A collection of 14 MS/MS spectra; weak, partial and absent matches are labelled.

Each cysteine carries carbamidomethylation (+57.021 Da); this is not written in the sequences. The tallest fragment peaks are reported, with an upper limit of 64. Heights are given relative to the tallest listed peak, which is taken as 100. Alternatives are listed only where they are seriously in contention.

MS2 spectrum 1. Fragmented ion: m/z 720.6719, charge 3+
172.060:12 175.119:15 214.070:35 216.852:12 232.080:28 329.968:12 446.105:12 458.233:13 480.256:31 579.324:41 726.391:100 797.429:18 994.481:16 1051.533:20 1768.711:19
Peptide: GM(ox)SLKDVDNDGNTAFVYAAR
Confidence: 0.90
Chemical formula: C91H142N26O33S | Bond coverage: 5 of 19
Labelled peaks:
172.060 12 ?
175.119 15 y1
214.070 35 ?
216.852 12 ?
232.080 28 ?
329.968 12 ?
446.105 12 ?
458.233 13 ?
480.256 31 y4
579.324 41 y5
726.391 100 y6
797.429 18 y7
994.481 16 ?
1051.533 20 y10-H2O
1768.711 19 ?

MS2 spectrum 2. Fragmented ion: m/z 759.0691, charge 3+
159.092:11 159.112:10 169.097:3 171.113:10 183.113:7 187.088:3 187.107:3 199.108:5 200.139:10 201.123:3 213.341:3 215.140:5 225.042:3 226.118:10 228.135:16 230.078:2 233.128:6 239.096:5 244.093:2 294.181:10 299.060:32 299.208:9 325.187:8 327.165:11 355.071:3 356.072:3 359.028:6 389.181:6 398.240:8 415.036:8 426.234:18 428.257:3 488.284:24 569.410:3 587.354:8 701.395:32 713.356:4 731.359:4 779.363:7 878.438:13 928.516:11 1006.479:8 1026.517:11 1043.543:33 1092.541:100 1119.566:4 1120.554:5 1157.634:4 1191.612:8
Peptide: VAGVTESSFQLIDNINVGGQVK
Confidence: 0.99
Chemical formula: C99H163N27O34 | Bond coverage: 12 of 21
Labelled peaks:
159.092 11 ?
159.112 10 ?
169.097 3 ?
171.113 10 b2
183.113 7 ?
187.088 3 ?
187.107 3 ?
199.108 5 ?
200.139 10 a3
201.123 3 ?
213.341 3 ?
215.140 5 ?
225.042 3 ?
226.118 10 ?
228.135 16 b3
230.078 2 ?
233.128 6 ?
239.096 5 ?
244.093 2 ?
294.181 10 y6++
299.060 32 ?
299.208 9 ?
325.187 8 ?
327.165 11 ?
355.071 3 ?
356.072 3 ?
359.028 6 ?
389.181 6 ?
398.240 8 ?
415.036 8 ?
426.234 18 ?
428.257 3 b5
488.284 24 y5
569.410 3 ?
587.354 8 y6
701.395 32 y7
713.356 4 b8-H2O
731.359 4 b8
779.363 7 ?
878.438 13 b9
928.516 11 y9
1006.479 8 b10
1026.517 11 y10-NH3
1043.543 33 y10
1092.541 100 ?
1119.566 4 b11
1120.554 5 ?
1157.634 4 ?
1191.612 8 ?

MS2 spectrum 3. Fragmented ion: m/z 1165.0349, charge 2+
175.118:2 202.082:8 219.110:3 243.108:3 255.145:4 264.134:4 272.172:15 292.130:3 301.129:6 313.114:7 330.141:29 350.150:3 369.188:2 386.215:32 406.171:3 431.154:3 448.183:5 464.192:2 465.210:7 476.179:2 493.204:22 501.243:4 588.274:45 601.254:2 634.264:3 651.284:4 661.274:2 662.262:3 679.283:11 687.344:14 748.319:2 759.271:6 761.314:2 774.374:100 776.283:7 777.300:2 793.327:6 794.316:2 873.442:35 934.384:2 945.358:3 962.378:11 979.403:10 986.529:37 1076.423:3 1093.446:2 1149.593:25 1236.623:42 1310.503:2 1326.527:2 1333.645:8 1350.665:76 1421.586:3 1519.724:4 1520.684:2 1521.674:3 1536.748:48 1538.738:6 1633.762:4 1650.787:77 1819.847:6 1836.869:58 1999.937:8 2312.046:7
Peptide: SNQYWNWNSYLVSVSDNPR
Confidence: 0.99
Chemical formula: C104H145N29O33 | Bond coverage: 17 of 18
Labelled peaks:
175.118 2 y1
202.082 8 b2
219.110 3 ?
243.108 3 internal NQ
255.145 4 y2-NH3
264.134 4 internal QY-CO
272.172 15 y2
292.130 3 internal QY
301.129 6 internal WN
313.114 7 b3-NH3
330.141 29 b3
350.150 3 internal YW
369.188 2 y3-NH3
386.215 32 y3
406.171 3 internal NQY
431.154 3 ?
448.183 5 ?
464.192 2 internal YWN
465.210 7 a4
476.179 2 b4-NH3
493.204 22 b4
501.243 4 y4
588.274 45 y5
601.254 2 internal WNWN
634.264 3 ?
651.284 4 a5
661.274 2 b5-H2O
662.262 3 b5-NH3
679.283 11 b5
687.344 14 y6
748.319 2 ?
759.271 6 ?
761.314 2 ?
774.374 100 y7
776.283 7 ?
777.300 2 ?
793.327 6 b6
794.316 2 ?
873.442 35 y8
934.384 2 ?
945.358 3 ?
962.378 11 b7-NH3
979.403 10 b7
986.529 37 y9
1076.423 3 b8-NH3
1093.446 2 b8
1149.593 25 y10
1236.623 42 y11
1310.503 2 ?
1326.527 2 b10-NH3
1333.645 8 y12-NH3
1350.665 76 y12
1421.586 3 ?
1519.724 4 y13-NH3
1520.684 2 ?
1521.674 3 ?
1536.748 48 y13
1538.738 6 ?
1633.762 4 y14-NH3
1650.787 77 y14
1819.847 6 y15-NH3
1836.869 58 y15
1999.937 8 y16
2312.046 7 ?

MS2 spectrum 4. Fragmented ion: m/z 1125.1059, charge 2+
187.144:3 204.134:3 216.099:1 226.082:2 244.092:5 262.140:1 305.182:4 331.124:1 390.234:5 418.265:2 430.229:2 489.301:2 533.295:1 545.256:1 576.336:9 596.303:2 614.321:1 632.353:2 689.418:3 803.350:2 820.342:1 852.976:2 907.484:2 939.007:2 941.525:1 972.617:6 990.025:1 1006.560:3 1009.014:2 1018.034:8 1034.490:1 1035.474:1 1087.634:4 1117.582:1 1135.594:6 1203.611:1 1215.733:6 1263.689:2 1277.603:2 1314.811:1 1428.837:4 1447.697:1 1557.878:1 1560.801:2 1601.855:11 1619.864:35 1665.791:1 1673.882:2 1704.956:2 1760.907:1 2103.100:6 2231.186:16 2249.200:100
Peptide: TLGTGDFENVKDGLLISVKDK
Confidence: 0.99
Chemical formula: C99H165N25O34 | Bond coverage: 17 of 20
Labelled peaks:
187.144 3 a2
204.134 3 ?
216.099 1 internal GTG
226.082 2 ?
244.092 5 ?
262.140 1 y2
305.182 4 ?
331.124 1 internal GTGD
390.234 5 y3
418.265 2 ?
430.229 2 b5
489.301 2 y4
533.295 1 ?
545.256 1 b6
576.336 9 y5
596.303 2 ?
614.321 1 ?
632.353 2 ?
689.418 3 y6
803.350 2 b8-H2O
820.342 1 ?
852.976 2 y15++
907.484 2 ?
939.007 2 y17++
941.525 1 ?
972.617 6 y9
990.025 1 ?
1006.560 3 ?
1009.014 2 ?
1018.034 8 y19++
1034.490 1 b10
1035.474 1 ?
1087.634 4 y10
1117.582 1 ?
1135.594 6 ?
1203.611 1 ?
1215.733 6 y11
1263.689 2 ?
1277.603 2 b12
1314.811 1 y12
1428.837 4 y13
1447.697 1 b14
1557.878 1 y14
1560.801 2 b15
1601.855 11 ?
1619.864 35 ?
1665.791 1 ?
1673.882 2 b16
1704.956 2 y15
1760.907 1 b17
2103.100 6 b20
2231.186 16 ?
2249.200 100 precursor

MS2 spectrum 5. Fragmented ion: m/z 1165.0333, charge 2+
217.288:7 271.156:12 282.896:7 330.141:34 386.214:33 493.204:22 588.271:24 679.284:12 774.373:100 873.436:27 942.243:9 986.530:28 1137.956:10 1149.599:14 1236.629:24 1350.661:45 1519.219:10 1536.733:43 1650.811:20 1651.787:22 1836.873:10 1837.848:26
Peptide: SNQYWNWNSYLVSVSDNPR
Confidence: 0.99
Chemical formula: C104H145N29O33 | Bond coverage: 12 of 18
Labelled peaks:
217.288 7 ?
271.156 12 ?
282.896 7 ?
330.141 34 b3
386.214 33 y3
493.204 22 b4
588.271 24 y5
679.284 12 b5
774.373 100 y7
873.436 27 y8
942.243 9 ?
986.530 28 y9
1137.956 10 ?
1149.599 14 y10
1236.629 24 y11
1350.661 45 y12
1519.219 10 ?
1536.733 43 y13
1650.811 20 y14
1651.787 22 ?
1836.873 10 y15
1837.848 26 ?

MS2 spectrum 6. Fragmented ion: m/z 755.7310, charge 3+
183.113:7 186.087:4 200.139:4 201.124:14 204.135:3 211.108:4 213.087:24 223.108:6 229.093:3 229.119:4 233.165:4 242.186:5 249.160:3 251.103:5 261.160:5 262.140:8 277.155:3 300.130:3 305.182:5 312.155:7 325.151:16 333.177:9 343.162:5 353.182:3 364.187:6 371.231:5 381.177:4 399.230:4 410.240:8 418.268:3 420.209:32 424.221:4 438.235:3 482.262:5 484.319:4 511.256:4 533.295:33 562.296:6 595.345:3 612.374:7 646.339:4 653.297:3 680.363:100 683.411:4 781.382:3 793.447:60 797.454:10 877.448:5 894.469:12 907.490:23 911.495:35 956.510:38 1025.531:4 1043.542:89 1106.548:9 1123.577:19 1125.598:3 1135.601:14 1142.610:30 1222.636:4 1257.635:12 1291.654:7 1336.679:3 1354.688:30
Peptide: LKELQANNPDVSYLFLSADK
Confidence: 0.99
Chemical formula: C102H161N25O33 | Bond coverage: 17 of 19
Labelled peaks:
183.113 7 internal LS-H2O
186.087 4 internal AN
200.139 4 ?
201.124 14 internal LS
204.135 3 ?
211.108 4 ?
213.087 24 internal PD
223.108 6 internal SY-CO
229.093 3 internal NN
229.119 4 ?
233.165 4 internal LF-CO
242.186 5 b2
249.160 3 internal YL-CO
251.103 5 internal SY
261.160 5 internal LF
262.140 8 y2
277.155 3 internal YL
300.130 3 internal ANN
305.182 5 ?
312.155 7 internal PDV
325.151 16 ?
333.177 9 y3
343.162 5 ?
353.182 3 ?
364.187 6 internal SYL
371.231 5 b3
381.177 4 ?
399.230 4 b7++
410.240 8 ?
418.268 3 ?
420.209 32 y4
424.221 4 internal YLF
438.235 3 ?
482.262 5 ?
484.319 4 b4
511.256 4 internal SYLF
533.295 33 y5
562.296 6 b10++
595.345 3 b5-NH3
612.374 7 b5
646.339 4 b12-H2O++
653.297 3 ?
680.363 100 y6
683.411 4 b6
781.382 3 ?
793.447 60 y7
797.454 10 b7
877.448 5 ?
894.469 12 b8-NH3
907.490 23 ?
911.495 35 b8
956.510 38 y8
1025.531 4 y9-H2O
1043.542 89 y9
1106.548 9 b10-NH3
1123.577 19 b10
1125.598 3 ?
1135.601 14 ?
1142.610 30 y10
1222.636 4 b11
1257.635 12 y11
1291.654 7 b12-H2O
1336.679 3 y12-H2O
1354.688 30 y12

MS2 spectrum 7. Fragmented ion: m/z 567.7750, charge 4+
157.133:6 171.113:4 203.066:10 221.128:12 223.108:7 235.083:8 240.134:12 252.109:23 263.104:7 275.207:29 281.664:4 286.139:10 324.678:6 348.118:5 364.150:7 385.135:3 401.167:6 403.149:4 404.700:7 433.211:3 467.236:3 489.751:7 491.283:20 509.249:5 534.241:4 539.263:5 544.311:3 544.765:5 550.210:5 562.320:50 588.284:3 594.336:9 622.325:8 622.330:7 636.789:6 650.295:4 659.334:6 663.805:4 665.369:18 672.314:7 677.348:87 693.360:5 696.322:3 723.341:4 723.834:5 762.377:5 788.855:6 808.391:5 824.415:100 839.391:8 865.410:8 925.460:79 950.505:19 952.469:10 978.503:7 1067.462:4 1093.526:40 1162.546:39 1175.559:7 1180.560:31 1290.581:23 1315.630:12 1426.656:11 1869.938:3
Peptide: NHKELADGIDSYTFDASEKK
Confidence: 0.98
Chemical formula: C98H150N26O36 | Bond coverage: 16 of 19
Labelled peaks:
157.133 6 ?
171.113 4 internal GI
203.066 10 internal DS
221.128 12 ?
223.108 7 ?
235.083 8 b2-NH3
240.134 12 ?
252.109 23 b2
263.104 7 internal FD
275.207 29 y2
281.664 4 y5++
286.139 10 internal DGI
324.678 6 ?
348.118 5 ?
364.150 7 internal TFD
385.135 3 ?
401.167 6 internal DGID
403.149 4 ?
404.700 7 b7++
433.211 3 b8++
467.236 3 ?
489.751 7 b9++
491.283 20 y4
509.249 5 b4
534.241 4 ?
539.263 5 y19++++
544.311 3 y5-H2O
544.765 5 y9++
550.210 5 ?
562.320 50 y5
588.284 3 y10++
594.336 9 a5
622.325 8 ?
622.330 7 b5
636.789 6 y11-H2O++
650.295 4 ?
659.334 6 y6-H2O
663.805 4 b12-NH3++
665.369 18 a6
672.314 7 b12++
677.348 87 y6
693.360 5 b6
696.322 3 ?
723.341 4 ?
723.834 5 ?
762.377 5 ?
788.855 6 ?
808.391 5 b7
824.415 100 y7
839.391 8 ?
865.410 8 b8
925.460 79 y8
950.505 19 a9
952.469 10 ?
978.503 7 b9
1067.462 4 ?
1093.526 40 b10
1162.546 39 b11-H2O
1175.559 7 y10
1180.560 31 b11
1290.581 23 y11
1315.630 12 ?
1426.656 11 b13-H2O
1869.938 3 ?

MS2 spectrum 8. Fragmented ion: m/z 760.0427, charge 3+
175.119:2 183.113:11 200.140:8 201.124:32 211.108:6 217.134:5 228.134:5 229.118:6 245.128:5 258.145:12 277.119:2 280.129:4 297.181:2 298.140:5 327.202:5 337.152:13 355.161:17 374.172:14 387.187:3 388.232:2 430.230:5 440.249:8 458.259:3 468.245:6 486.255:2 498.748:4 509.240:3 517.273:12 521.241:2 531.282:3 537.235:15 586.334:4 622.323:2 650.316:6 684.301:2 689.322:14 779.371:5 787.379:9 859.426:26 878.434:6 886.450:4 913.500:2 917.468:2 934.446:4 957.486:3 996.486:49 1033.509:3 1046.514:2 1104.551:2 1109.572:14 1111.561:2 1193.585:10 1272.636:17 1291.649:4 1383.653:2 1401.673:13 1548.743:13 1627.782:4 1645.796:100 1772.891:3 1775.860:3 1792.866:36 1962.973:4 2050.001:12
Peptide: EVSGLFPFEYIHVAGDEVNR
Confidence: 0.99
Chemical formula: C104H152N26O32 | Bond coverage: 14 of 19
Labelled peaks:
175.119 2 y1
183.113 11 ?
200.140 8 ?
201.124 32 a2
211.108 6 b2-H2O
217.134 5 internal FP-CO
228.134 5 internal VAG
229.118 6 b2
245.128 5 internal FP
258.145 12 internal SGL
277.119 2 internal FE
280.129 4 ?
297.181 2 ?
298.140 5 b3-H2O
327.202 5 ?
337.152 13 ?
355.161 17 b4-H2O
374.172 14 internal PFE
387.187 3 ?
388.232 2 y3
430.230 5 ?
440.249 8 ?
458.259 3 a5
468.245 6 b5-H2O
486.255 2 b5
498.748 4 y9++
509.240 3 ?
517.273 12 y4
521.241 2 internal FPFE
531.282 3 ?
537.235 15 internal PFEY
586.334 4 ?
622.323 2 ?
650.316 6 internal PFEYI
684.301 2 ?
689.322 14 y6
779.371 5 ?
787.379 9 internal PFEYIH
859.426 26 y8
878.434 6 ?
886.450 4 ?
913.500 2 ?
917.468 2 ?
934.446 4 ?
957.486 3 ?
996.486 49 y9
1033.509 3 ?
1046.514 2 ?
1104.551 2 ?
1109.572 14 y10
1111.561 2 ?
1193.585 10 ?
1272.636 17 y11
1291.649 4 ?
1383.653 2 y12-H2O
1401.673 13 y12
1548.743 13 y13
1627.782 4 y14-H2O
1645.796 100 y14
1772.891 3 ?
1775.860 3 ?
1792.866 36 y15
1962.973 4 y17
2050.001 12 y18

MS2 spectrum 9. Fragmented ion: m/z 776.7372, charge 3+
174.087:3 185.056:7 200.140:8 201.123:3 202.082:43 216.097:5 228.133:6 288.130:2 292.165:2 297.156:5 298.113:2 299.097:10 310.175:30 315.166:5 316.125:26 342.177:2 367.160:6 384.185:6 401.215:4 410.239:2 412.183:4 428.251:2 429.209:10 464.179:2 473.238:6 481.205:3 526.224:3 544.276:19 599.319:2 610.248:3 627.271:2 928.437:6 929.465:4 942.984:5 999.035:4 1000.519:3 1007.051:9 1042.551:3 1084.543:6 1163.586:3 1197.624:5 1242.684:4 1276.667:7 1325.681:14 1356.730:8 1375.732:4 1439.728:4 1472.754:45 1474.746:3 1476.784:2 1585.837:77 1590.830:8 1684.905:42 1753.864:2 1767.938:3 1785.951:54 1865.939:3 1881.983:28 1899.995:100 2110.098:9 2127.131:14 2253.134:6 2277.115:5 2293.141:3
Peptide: SNNLNTVIFQIRPTADAYYK
Confidence: 0.99
Chemical formula: C105H162N28O32 | Bond coverage: 14 of 19
Labelled peaks:
174.087 3 a2
185.056 7 b2-NH3
200.140 8 internal NL-CO
201.123 3 internal TV
202.082 43 b2
216.097 5 internal NT
228.133 6 internal NL
288.130 2 a3
292.165 2 y2-H2O
297.156 5 internal NTV-H2O
298.113 2 b3-H2O
299.097 10 b3-NH3
310.175 30 y2
315.166 5 internal NTV
316.125 26 b3
342.177 2 internal NNL
367.160 6 ?
384.185 6 ?
401.215 4 a4
410.239 2 ?
412.183 4 b4-NH3
428.251 2 internal LNTV
429.209 10 b4
464.179 2 ?
473.238 6 y3
481.205 3 ?
526.224 3 b5-NH3
544.276 19 y4
599.319 2 y10++
610.248 3 ?
627.271 2 b6-NH3
928.437 6 y8
929.465 4 ?
942.984 5 ?
999.035 4 ?
1000.519 3 ?
1007.051 9 y17++
1042.551 3 ?
1084.543 6 y9
1163.586 3 ?
1197.624 5 y10
1242.684 4 ?
1276.667 7 ?
1325.681 14 y11
1356.730 8 ?
1375.732 4 ?
1439.728 4 ?
1472.754 45 y12
1474.746 3 ?
1476.784 2 ?
1585.837 77 y13
1590.830 8 ?
1684.905 42 y14
1753.864 2 ?
1767.938 3 y15-H2O
1785.951 54 y15
1865.939 3 ?
1881.983 28 y16-H2O
1899.995 100 y16
2110.098 9 y18-NH3
2127.131 14 y18
2253.134 6 ?
2277.115 5 ?
2293.141 3 ?

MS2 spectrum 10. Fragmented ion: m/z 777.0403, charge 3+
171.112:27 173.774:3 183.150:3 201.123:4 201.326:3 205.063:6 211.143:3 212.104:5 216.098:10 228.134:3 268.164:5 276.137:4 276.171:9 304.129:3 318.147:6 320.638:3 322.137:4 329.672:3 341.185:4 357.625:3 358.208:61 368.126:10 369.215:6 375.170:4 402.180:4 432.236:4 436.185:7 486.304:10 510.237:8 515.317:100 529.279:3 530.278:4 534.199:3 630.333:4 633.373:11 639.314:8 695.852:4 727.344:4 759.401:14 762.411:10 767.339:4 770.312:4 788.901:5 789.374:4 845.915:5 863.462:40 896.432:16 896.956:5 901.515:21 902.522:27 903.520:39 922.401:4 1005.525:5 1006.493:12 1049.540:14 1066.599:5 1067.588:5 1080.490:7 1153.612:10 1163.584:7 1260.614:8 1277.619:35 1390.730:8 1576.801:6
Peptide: GIM(ox)GYTNWLNNWTEFKPNK
Confidence: 0.99
Chemical formula: C107H153N27O30S | Bond coverage: 15 of 18
Labelled peaks:
171.112 27 b2
173.774 3 ?
183.150 3 ?
201.123 4 ?
201.326 3 ?
205.063 6 internal M(ox)G
211.143 3 ?
212.104 5 internal PN
216.098 10 internal TN
228.134 3 internal LN
268.164 5 ?
276.137 4 ?
276.171 9 internal FK
304.129 3 internal GYT-H2O
318.147 6 b3
320.638 3 ?
322.137 4 internal GYT
329.672 3 ?
341.185 4 y3-NH3
357.625 3 ?
358.208 61 y3
368.126 10 internal M(ox)GY
369.215 6 ?
375.170 4 b4
402.180 4 internal TNW
432.236 4 y7++
436.185 7 internal GYTN
486.304 10 y4
510.237 8 ?
515.317 100 ?
529.279 3 ?
530.278 4 ?
534.199 3 ?
630.333 4 ?
633.373 11 y5
639.314 8 y10++
695.852 4 y11++
727.344 4 ?
759.401 14 ?
762.411 10 y6
767.339 4 ?
770.312 4 ?
788.901 5 y12++
789.374 4 ?
845.915 5 y13++
863.462 40 y7
896.432 16 y14++
896.956 5 ?
901.515 21 ?
902.522 27 ?
903.520 39 ?
922.401 4 ?
1005.525 5 ?
1006.493 12 y16++
1049.540 14 y8
1066.599 5 ?
1067.588 5 ?
1080.490 7 ?
1153.612 10 ?
1163.584 7 y9
1260.614 8 y10-NH3
1277.619 35 y10
1390.730 8 y11
1576.801 6 y12

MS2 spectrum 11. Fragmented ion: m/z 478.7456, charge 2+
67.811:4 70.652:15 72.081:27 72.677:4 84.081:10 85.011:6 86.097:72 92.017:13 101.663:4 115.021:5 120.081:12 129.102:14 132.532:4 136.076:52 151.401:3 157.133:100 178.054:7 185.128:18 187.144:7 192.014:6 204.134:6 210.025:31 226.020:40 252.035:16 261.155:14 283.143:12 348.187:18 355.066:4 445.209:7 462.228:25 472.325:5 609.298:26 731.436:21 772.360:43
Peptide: no confident match

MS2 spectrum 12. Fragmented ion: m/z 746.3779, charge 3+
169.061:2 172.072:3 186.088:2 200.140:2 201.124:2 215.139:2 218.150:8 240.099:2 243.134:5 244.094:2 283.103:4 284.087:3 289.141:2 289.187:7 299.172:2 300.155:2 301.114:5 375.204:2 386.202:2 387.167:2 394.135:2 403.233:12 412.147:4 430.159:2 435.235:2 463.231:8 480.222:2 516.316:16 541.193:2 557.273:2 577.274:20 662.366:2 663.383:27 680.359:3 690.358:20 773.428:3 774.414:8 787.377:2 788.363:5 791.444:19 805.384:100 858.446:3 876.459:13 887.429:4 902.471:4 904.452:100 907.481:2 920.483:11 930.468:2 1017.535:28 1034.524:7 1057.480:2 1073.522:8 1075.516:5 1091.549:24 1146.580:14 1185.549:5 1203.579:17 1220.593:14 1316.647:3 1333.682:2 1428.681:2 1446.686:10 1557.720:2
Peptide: unknown

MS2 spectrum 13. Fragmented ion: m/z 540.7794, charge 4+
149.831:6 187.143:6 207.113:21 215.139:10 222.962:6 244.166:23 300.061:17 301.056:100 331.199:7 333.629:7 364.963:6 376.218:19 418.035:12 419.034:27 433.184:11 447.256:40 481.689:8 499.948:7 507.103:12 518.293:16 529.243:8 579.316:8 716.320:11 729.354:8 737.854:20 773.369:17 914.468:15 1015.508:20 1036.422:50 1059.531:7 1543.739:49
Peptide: AGEKNSEVSLHIYDVAAGTAK
Confidence: 0.90
Chemical formula: C93H150N26O33 | Bond coverage: 6 of 20
Labelled peaks:
149.831 6 ?
187.143 6 ?
207.113 21 ?
215.139 10 ?
222.962 6 ?
244.166 23 ?
300.061 17 ?
301.056 100 ?
331.199 7 ?
333.629 7 ?
364.963 6 ?
376.218 19 y4
418.035 12 ?
419.034 27 ?
433.184 11 ?
447.256 40 y5
481.689 8 ?
499.948 7 ?
507.103 12 ?
518.293 16 y6
529.243 8 internal HIYD
579.316 8 ?
716.320 11 b7
729.354 8 ?
737.854 20 ?
773.369 17 ?
914.468 15 ?
1015.508 20 b10
1036.422 50 ?
1059.531 7 ?
1543.739 49 b14

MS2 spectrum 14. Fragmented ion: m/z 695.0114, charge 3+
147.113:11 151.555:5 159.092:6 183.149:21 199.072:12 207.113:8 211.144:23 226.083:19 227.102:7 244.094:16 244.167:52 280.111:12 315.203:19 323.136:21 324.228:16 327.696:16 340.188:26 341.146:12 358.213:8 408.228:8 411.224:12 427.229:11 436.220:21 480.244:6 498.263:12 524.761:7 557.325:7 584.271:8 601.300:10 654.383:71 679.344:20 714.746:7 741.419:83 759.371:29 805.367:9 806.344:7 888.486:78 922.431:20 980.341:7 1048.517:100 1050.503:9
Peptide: ENPLFSAYICFSPELAPK
Confidence: 0.99
Chemical formula: C97H143N21O28S | Bond coverage: 12 of 17
Labelled peaks:
147.113 11 y1
151.555 5 ?
159.092 6 ?
183.149 21 internal PL-CO
199.072 12 ?
207.113 8 ?
211.144 23 internal PL
226.083 19 b2-H2O
227.102 7 internal PE
244.094 16 b2
244.167 52 y2
280.111 12 ?
315.203 19 y3
323.136 21 b3-H2O
324.228 16 ?
327.696 16 y6++
340.188 26 internal PEL
341.146 12 b3
358.213 8 internal PLF
408.228 8 ?
411.224 12 internal PELA
427.229 11 ?
436.220 21 b4-H2O
480.244 6 ?
498.263 12 ?
524.761 7 y9++
557.325 7 ?
584.271 8 b5-NH3
601.300 10 b5
654.383 71 y6
679.344 20 internal PLFSAY
714.746 7 ?
741.419 83 y7
759.371 29 b7
805.367 9 ?
806.344 7 ?
888.486 78 y8
922.431 20 b8
980.341 7 ?
1048.517 100 y9
1050.503 9 ?

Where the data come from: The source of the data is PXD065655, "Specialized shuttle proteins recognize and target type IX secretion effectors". The origin of the sample is Flavobacterium johnsoniae. Proteins were cut into peptides with trypsin. The mass spectrometer was Q Exactive Plus. Fragment m/z values are singly charged equivalents where a charge could be assigned, and as recorded otherwise.